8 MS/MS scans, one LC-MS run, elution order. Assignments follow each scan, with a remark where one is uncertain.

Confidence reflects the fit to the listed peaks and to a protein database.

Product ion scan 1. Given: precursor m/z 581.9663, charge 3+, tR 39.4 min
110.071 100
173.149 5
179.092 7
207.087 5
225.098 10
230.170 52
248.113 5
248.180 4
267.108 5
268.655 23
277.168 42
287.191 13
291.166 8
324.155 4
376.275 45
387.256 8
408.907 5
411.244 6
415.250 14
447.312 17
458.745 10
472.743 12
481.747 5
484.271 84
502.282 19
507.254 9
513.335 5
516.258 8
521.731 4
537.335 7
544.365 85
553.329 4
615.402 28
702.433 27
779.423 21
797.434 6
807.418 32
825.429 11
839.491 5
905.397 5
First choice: (+229.16)-GQS(+79.97)PPEHSAPAK(+229.16) (99%)
Chemical formula: C67[13C]8H121N18[15N]2O25P | Calculated monoisotopic mass: 1742.8758 Da | Share of listed intensity explained: 74% | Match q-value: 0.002 | Specificity: one end was not made by the enzyme
Labelled peaks:
110.071 100 immonium H
173.149 5 ?
179.092 7 ?
207.087 5 internal HS-H2O
225.098 10 internal HS
230.170 52 intact tag
248.113 5 ?
248.180 4 ?
267.108 5 internal EH
268.655 23 ?
277.168 42 ?
287.191 13 b1
291.166 8 ?
324.155 4 internal PPE
376.275 45 y1
387.256 8 a2
408.907 5 ?
411.244 6 y6-H2O²⁺
415.250 14 b2
447.312 17 y2
458.745 10 ?
472.743 12 b7-H3PO4²⁺
481.747 5 ?
484.271 84 b3-H3PO4
502.282 19 ?
507.254 9 ?
513.335 5 ?
516.258 8 b8-H3PO4²⁺
521.731 4 b7²⁺
537.335 7 ?
544.365 85 y3
553.329 4 ?
615.402 28 y4
702.433 27 y5
779.423 21 ?
797.434 6 ?
807.418 32 b6-H3PO4
825.429 11 ?
839.491 5 y6
905.397 5 b6

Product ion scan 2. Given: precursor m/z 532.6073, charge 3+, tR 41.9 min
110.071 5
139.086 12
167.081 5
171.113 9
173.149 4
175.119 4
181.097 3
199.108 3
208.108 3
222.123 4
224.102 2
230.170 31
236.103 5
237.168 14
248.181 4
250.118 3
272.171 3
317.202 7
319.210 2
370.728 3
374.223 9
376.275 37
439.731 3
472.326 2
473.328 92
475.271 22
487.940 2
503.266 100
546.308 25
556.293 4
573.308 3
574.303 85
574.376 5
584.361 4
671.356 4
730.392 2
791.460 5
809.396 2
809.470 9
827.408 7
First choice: (+229.16)-SGEAPSS(+79.97)PTPK(+229.16) (95%)
Chemical formula: C60[13C]8H113N14[15N]2O25P | Calculated monoisotopic mass: 1594.8009 Da | Share of listed intensity explained: 84% | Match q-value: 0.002 | Specificity: one end was not made by the enzyme
Labelled peaks:
110.071 5 ?
139.086 12 ?
167.081 5 ?
171.113 9 internal PT-CO
173.149 4 ?
175.119 4 ?
181.097 3 internal PT-H2O
199.108 3 internal PT
208.108 3 ?
222.123 4 ?
224.102 2 ?
230.170 31 intact tag
236.103 5 ?
237.168 14 y2²⁺
248.181 4 ?
250.118 3 ?
272.171 3 ?
317.202 7 b1
319.210 2 ?
370.728 3 y5-H3PO4²⁺
374.223 9 b2
376.275 37 y1
439.731 3 ?
472.326 2 ?
473.328 92 y2
475.271 22 a3
487.940 2 ?
503.266 100 b3
546.308 25 a4
556.293 4 b4-H2O
573.308 3 ?
574.303 85 b4
574.376 5 y3
584.361 4 ?
671.356 4 b5
730.392 2 ?
791.460 5 ?
809.396 2 ?
809.470 9 ?
827.408 7 b7-H3PO4

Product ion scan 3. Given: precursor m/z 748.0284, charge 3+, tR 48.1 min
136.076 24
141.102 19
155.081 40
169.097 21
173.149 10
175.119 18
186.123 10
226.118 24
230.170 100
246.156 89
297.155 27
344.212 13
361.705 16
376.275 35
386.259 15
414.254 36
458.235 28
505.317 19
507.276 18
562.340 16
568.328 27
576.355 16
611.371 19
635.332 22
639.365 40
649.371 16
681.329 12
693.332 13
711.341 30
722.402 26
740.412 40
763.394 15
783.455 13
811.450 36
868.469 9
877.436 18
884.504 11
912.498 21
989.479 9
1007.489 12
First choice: (+229.16)-PSPGATATPGAPAQPSS(+79.97)PDAR (75%) or (+229.16)-PSPGATATPGAPAQPS(+79.97)SPDAR (25%)
Positional isomers that this scan does not fully resolve.
Labelled peaks for the first candidate:
136.076 24 ?
141.102 19 internal AP-CO
155.081 40 internal PG
169.097 21 internal AP
173.149 10 ?
175.119 18 y1
186.123 10 ?
226.118 24 internal QP
230.170 100 intact tag
246.156 89 y2
297.155 27 internal PAQ
344.212 13 ?
361.705 16 ?
376.275 35 ?
386.259 15 a2
414.254 36 b2
458.235 28 y4
505.317 19 ?
507.276 18 ?
562.340 16 ?
568.328 27 b4
576.355 16 ?
611.371 19 a5
635.332 22 ?
639.365 40 b5
649.371 16 ?
681.329 12 ?
693.332 13 ?
711.341 30 y7-H3PO4
722.402 26 b6-H2O
740.412 40 b6
763.394 15 ?
783.455 13 a7
811.450 36 b7
868.469 9 ?
877.436 18 ?
884.504 11 a8
912.498 21 b8
989.479 9 ?
1007.489 12 y10-H3PO4

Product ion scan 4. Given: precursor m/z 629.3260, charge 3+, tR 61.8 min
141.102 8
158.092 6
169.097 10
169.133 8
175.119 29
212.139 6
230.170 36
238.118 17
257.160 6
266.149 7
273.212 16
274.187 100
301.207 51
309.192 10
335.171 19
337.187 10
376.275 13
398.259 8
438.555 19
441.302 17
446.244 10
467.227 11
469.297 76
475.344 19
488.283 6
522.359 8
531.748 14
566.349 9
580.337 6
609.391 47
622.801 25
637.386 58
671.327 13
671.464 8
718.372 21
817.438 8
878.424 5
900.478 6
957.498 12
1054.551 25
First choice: (+229.16)-APAPAPPGTVT(+79.97)Q(+0.98)VDVR (90%)
Chemical formula: C77[13C]4H134N20[15N]O28P | Calculated monoisotopic mass: 1884.9549 Da | Share of listed intensity explained: 69%
Labelled peaks:
141.102 8 internal PA-CO
158.092 6 y1-NH3
169.097 10 internal PA
169.133 8 ?
175.119 29 y1
212.139 6 ?
230.170 36 intact tag
238.118 17 ?
257.160 6 y2-NH3
266.149 7 internal PAP
273.212 16 a1
274.187 100 y2
301.207 51 b1
309.192 10 ?
335.171 19 ?
337.187 10 internal PAPA
376.275 13 ?
398.259 8 b2
438.555 19 ?
441.302 17 a3
446.244 10 ?
467.227 11 ?
469.297 76 b3
475.344 19 ?
488.283 6 y4
522.359 8 ?
531.748 14 ?
566.349 9 b4
580.337 6 ?
609.391 47 a5
622.801 25 ?
637.386 58 b5
671.327 13 ?
671.464 8 ?
718.372 21 ?
817.438 8 ?
878.424 5 ?
900.478 6 y8-H3PO4
957.498 12 y9-H3PO4
1054.551 25 y10-H3PO4

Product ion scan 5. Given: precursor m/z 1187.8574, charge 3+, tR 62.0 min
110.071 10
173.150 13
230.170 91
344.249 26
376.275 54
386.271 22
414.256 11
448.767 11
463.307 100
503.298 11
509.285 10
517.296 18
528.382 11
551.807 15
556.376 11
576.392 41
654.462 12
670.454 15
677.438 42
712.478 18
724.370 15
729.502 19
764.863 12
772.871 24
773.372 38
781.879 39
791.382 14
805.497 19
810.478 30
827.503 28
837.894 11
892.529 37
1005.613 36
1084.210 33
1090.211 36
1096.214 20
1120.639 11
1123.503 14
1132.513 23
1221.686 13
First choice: (+229.16)-RGLRDS(+79.97)HSSEEDEAS(+79.97)S(+79.97)QTDLSQTISK(+229.16) (20%) or (+229.16)-RGLRDS(+79.97)HS(+79.97)SEEDEAS(+79.97)SQTDLSQTISK(+229.16) (15%) or (+229.16)-RGLRDS(+79.97)HSS(+79.97)EEDEAS(+79.97)SQTDLSQTISK(+229.16) (15%) or (+229.16)-RGLRDS(+79.97)HS(+79.97)S(+79.97)EEDEASSQTDLSQTISK(+229.16) (15%) or none of these (35%)
Positional isomers that this scan does not fully resolve.
Labelled peaks for the first candidate:
110.071 10 immonium H
173.150 13 ?
230.170 91 intact tag
344.249 26 ?
376.275 54 y1
386.271 22 b1
414.256 11 b5²⁺
448.767 11 b6-H3PO4²⁺
463.307 100 y2
503.298 11 ?
509.285 10 ?
517.296 18 b7-H3PO4²⁺
528.382 11 a3
551.807 15 ?
556.376 11 b3
576.392 41 y3
654.462 12 ?
670.454 15 ?
677.438 42 y4
712.478 18 b4
724.370 15 ?
729.502 19 ?
764.863 12 ?
772.871 24 ?
773.372 38 ?
781.879 39 ?
791.382 14 ?
805.497 19 y5
810.478 30 b5-NH3
827.503 28 b5
837.894 11 ?
892.529 37 y6
1005.613 36 y7
1084.210 33 ?
1090.211 36 ?
1096.214 20 ?
1120.639 11 y8
1123.503 14 y18-H3PO4²⁺
1132.513 23 ?
1221.686 13 y9

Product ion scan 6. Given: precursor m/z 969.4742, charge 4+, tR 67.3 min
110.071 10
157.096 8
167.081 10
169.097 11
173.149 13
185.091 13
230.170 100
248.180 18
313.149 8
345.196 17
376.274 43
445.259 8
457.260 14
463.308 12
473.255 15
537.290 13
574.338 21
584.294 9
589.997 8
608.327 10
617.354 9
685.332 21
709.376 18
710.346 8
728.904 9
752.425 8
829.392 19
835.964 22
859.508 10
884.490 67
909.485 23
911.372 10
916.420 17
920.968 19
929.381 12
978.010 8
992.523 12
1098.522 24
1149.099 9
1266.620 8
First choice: (+229.16)-DQPDGSSLS(+79.97)PAQSPSQSQPPAASSLREPGLESK(+229.16) picked at isotope +1 (50%) or (+229.16)-DQPDGSSLS(+79.97)PAQSPSQSQ(+0.98)PPAASSLREPGLESK(+229.16) (20%) or (+229.16)-DQPDGSSLSPAQS(+79.97)PSQSQPPAASSLREPGLESK(+229.16) picked at isotope +1 (5%) or none of these (25%)
Labelled peaks for the first candidate:
110.071 10 ?
157.096 8 internal SP-CO
167.081 10 internal SP-H2O
169.097 11 internal PA
173.149 13 ?
185.091 13 internal SP
230.170 100 intact tag
248.180 18 ?
313.149 8 internal QSP
345.196 17 b1
376.274 43 y1
445.259 8 a2
457.260 14 ?
463.308 12 y2
473.255 15 b2
537.290 13 ?
574.338 21 y3-H2O
584.294 9 ?
589.997 8 y15³⁺
608.327 10 ?
617.354 9 ?
685.332 21 b4
709.376 18 ?
710.346 8 ?
728.904 9 ?
752.425 8 ?
829.392 19 b6
835.964 22 y14²⁺
859.508 10 y6
884.490 67 y15²⁺
909.485 23 ?
911.372 10 ?
916.420 17 b7
920.968 19 ?
929.381 12 ?
978.010 8 ?
992.523 12 ?
1098.522 24 b9-H3PO4
1149.099 9 ?
1266.620 8 b11-H3PO4

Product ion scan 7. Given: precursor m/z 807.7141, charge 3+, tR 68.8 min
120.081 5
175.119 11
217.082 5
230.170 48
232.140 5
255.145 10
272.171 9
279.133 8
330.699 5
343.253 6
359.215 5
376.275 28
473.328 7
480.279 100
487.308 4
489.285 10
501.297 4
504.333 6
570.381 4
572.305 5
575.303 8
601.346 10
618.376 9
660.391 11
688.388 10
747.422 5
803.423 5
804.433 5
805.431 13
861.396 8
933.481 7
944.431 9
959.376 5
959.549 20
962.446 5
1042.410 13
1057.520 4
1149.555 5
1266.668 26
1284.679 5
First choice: (+229.16)-LC(+57.02)S(+79.97)SSDTLVSEGEENQK(+229.16) (70%) or (+229.16)-LC(+57.02)SS(+79.97)SDTLVSEGEENQK(+229.16) (15%) or (+229.16)-LC(+57.02)SSS(+79.97)DTLVSEGEENQK(+229.16) (10%)
Positional isomers that this scan does not fully resolve.
Labelled peaks for the first candidate:
120.081 5 ?
175.119 11 ?
217.082 5 ?
230.170 48 intact tag
232.140 5 ?
255.145 10 ?
272.171 9 ?
279.133 8 ?
330.699 5 ?
343.253 6 b1
359.215 5 ?
376.275 28 y1
473.328 7 ?
480.279 100 ?
487.308 4 y2-NH3
489.285 10 ?
501.297 4 ?
504.333 6 y2
570.381 4 ?
572.305 5 b3-H3PO4
575.303 8 ?
601.346 10 y3-NH3
618.376 9 y3
660.391 11 ?
688.388 10 ?
747.422 5 y4
803.423 5 ?
804.433 5 ?
805.431 13 ?
861.396 8 b6-H3PO4
933.481 7 y6
944.431 9 ?
959.376 5 b6
959.549 20 ?
962.446 5 b7-H3PO4
1042.410 13 b7-H2O
1057.520 4 ?
1149.555 5 y8
1266.668 26 ?
1284.679 5 ?

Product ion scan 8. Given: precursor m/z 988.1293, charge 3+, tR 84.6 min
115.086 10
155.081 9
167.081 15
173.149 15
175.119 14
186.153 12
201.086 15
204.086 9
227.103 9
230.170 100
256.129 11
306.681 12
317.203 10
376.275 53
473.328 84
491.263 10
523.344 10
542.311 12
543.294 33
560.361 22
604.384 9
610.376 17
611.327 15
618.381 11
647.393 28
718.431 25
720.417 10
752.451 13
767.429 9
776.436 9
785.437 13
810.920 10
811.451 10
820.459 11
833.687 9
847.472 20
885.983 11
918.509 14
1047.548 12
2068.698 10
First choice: (+229.16)-SS(+79.97)K(+229.16)AS(+79.97)LGS(+79.97)LEGEAEAEASSPK(+229.16) (90%)
Chemical formula: C107[13C]12H202N26[15N]3O51P3 | Calculated monoisotopic mass: 2961.3631 Da | Share of listed intensity explained: 51% | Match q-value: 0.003
Labelled peaks:
115.086 10 ?
155.081 9 ?
167.081 15 ?
173.149 15 ?
175.119 14 ?
186.153 12 ?
201.086 15 ?
204.086 9 ?
227.103 9 ?
230.170 100 intact tag
256.129 11 ?
306.681 12 ?
317.203 10 b1
376.275 53 y1
473.328 84 y2
491.263 10 b5-H3PO4²⁺
523.344 10 ?
542.311 12 ?
543.294 33 ?
560.361 22 y3
604.384 9 ?
610.376 17 ?
611.327 15 ?
618.381 11 ?
647.393 28 y4
718.431 25 y5
720.417 10 ?
752.451 13 ?
767.429 9 ?
776.436 9 ?
785.437 13 ?
810.920 10 ?
811.451 10 ?
820.459 11 ?
833.687 9 ?
847.472 20 y6
885.983 11 ?
918.509 14 y7
1047.548 12 y8
2068.698 10 ?

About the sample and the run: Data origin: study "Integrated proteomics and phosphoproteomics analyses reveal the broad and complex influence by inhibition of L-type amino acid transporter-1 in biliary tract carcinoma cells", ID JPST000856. The sample material stems from Homo sapiens. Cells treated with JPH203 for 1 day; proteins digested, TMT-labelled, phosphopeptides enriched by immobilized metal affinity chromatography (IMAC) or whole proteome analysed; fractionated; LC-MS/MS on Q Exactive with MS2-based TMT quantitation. The sample: strain: HuCCT1; material: biliary tract cancer cells; extract: IMAC phosphopeptide enrichment. The peptides come from proteins digested with trypsin. Data were collected on Q Exactive.